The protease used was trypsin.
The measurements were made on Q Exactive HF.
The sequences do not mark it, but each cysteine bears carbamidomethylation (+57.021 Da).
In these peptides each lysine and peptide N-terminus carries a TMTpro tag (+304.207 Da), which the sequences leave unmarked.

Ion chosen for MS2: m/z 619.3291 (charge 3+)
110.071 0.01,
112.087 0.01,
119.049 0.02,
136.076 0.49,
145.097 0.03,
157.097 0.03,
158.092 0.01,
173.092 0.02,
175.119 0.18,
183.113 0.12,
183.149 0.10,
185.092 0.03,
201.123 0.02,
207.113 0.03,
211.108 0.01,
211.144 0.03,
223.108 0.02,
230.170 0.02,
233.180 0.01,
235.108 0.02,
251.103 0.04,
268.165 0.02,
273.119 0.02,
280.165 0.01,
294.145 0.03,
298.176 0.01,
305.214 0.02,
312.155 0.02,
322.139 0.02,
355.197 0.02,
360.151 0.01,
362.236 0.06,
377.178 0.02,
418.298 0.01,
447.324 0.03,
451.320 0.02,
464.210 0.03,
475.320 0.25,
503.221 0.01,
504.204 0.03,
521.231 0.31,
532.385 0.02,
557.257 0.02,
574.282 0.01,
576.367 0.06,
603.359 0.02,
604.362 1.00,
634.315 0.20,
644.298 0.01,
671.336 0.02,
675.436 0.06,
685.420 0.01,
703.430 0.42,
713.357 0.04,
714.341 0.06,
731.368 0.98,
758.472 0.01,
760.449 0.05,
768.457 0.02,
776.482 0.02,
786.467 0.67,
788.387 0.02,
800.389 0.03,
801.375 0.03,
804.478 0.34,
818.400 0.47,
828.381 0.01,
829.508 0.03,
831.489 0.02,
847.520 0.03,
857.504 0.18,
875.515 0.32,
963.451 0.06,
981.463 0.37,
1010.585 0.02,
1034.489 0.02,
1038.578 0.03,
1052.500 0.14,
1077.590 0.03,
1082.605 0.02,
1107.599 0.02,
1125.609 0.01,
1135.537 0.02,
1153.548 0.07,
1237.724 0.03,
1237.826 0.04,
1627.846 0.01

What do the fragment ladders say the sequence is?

The 3+ precursor ion, m/z 619.3291, has neutral mass 1854.965 Da.

From the C-terminus, the y series, with water plus one proton (19.018) as its origin:
y1 175.119: +156.101 = R
y3 377.178: +202.059 = a gap that fits A + M, or D + S (order open)
y4 464.210: +87.032 = S
y5 521.231: +57.021 = G
y6 634.315: +113.084 = L/I
y7 731.368: +97.053 = P
y8 818.400: +87.032 = S
y9 981.463: +163.063 = Y
y10 1052.500: +71.037 = A
y11 1153.548: +101.048 = T
Step from the last y ion to MH+: 702.42 = a gap, not read here

b ions in order from the N-terminus, measured from a proton (1.007):
b1 362.236: +361.229 = G with the terminal +304.21
b2 475.320: +113.084 = L/I
b3 604.362: +129.042 = E
b4 703.430: +99.068 = V
b5 804.478: +101.048 = T
b6 875.515: +71.037 = A
b7 1038.578: +163.063 = Y
b8 1125.609: +87.031 = S

These singly charged ions give only part of the sequence: GLEVTAYSPLGS[202.059 Da]R. L = Leu or Ile.

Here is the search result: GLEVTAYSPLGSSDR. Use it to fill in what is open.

The gap of 202.059 is SD, calculated 202.059.
Peptide mass: 1854.965 Da (calculated).

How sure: 0.99
Fragment matches:
| m/z | ion |
|---|---|
| 175.119 | y1 |
| 377.178 | y3 |
| 464.210 | y4 |
| 521.231 | y5 |
| 634.315 | y6 |
| 731.368 | y7 |
| 818.400 | y8 |
| 981.463 | y9 |
| 1052.500 | y10 |
| 1153.548 | y11 |
| 362.236 | b1 |
| 475.320 | b2 |
| 604.362 | b3 |
| 703.430 | b4 |
| 804.478 | b5 |
| 875.515 | b6 |
| 1038.578 | b7 |
| 1125.609 | b8 |
| 158.092 | y1-NH3 |
| 273.119 | y2-NH3 |
| 360.151 | y3-NH3 |
| 503.221 | y5-H2O |
| 504.204 | y5-NH3 |
| 713.357 | y7-H2O |
| 714.341 | y7-NH3 |
| 800.389 | y8-H2O |
| 801.375 | y8-NH3 |
| 963.451 | y9-H2O |
| 1034.489 | y10-H2O |
| 1135.537 | y11-H2O |
| 685.420 | b4-H2O |
| 786.467 | b5-H2O |
| 857.504 | b6-H2O |
| 1107.599 | b8-H2O |
| 447.324 | a2 |
| 576.367 | a3 |
| 675.436 | a4 |
| 776.482 | a5 |
| 847.520 | a6 |
| 1010.585 | a7 |
| 145.097 | TA-CO internal |
| 157.097 | SP-CO internal |
| 173.092 | TA internal |
| 183.113 | VT-H2O internal |
| 183.149 | PL-CO internal |
| 185.092 | SP internal |
| 201.123 | VT internal |
| 207.113 | AY-CO internal |
| 211.144 | PL internal |
| 223.108 | YS-CO internal |
| 235.108 | AY internal |
| 251.103 | YS internal |
| 268.165 | PLG internal |
| 280.165 | SPL-H2O internal |
| 298.176 | SPL internal |
| 322.139 | AYS internal |
| 355.197 | SPLG internal |
| 557.257 | PLGSSD internal |
| 112.087 | imm. R-NH3 |
| 136.076 | imm. Y |
| 305.214 | intact tag |